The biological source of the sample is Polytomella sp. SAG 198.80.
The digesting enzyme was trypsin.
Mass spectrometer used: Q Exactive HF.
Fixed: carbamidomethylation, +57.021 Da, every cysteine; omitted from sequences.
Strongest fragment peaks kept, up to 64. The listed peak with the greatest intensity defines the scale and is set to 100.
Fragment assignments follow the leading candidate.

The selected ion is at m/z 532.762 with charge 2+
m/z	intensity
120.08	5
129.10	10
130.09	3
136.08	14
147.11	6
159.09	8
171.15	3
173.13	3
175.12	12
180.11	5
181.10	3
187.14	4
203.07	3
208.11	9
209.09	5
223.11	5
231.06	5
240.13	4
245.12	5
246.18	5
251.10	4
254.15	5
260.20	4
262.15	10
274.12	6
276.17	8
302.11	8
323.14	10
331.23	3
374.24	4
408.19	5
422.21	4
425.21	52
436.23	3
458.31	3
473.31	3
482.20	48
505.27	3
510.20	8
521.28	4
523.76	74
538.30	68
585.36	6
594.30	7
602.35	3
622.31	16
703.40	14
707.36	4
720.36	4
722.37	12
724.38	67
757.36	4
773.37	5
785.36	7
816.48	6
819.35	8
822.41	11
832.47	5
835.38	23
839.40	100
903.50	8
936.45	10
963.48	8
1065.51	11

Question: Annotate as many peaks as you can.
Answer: 839.40 (y6), 523.76 (precursor-H2O 2+), 538.30 (y4), 724.38 (y5), 425.21 (y3), 136.08 (Imm-Y), 175.12 (y1), 323.14 (b3-H2O), 936.45 (y7), 262.15 (y2), 208.11 (b2-H2O), 510.20 (b4-NH3), 159.09 (Imm-W), 302.11 (int(DW)), 785.36 (b6-H2O), 274.12 (int(DW-CO)), 209.09 (b2-NH3), 408.19 (y3-NH3), 223.11 (int(YS-CO)), 245.12 (y2-NH3), 521.28 (y4-NH3), 251.10 (int(YS))

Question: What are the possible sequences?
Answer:
1. QPDWLYSR, probability 0.99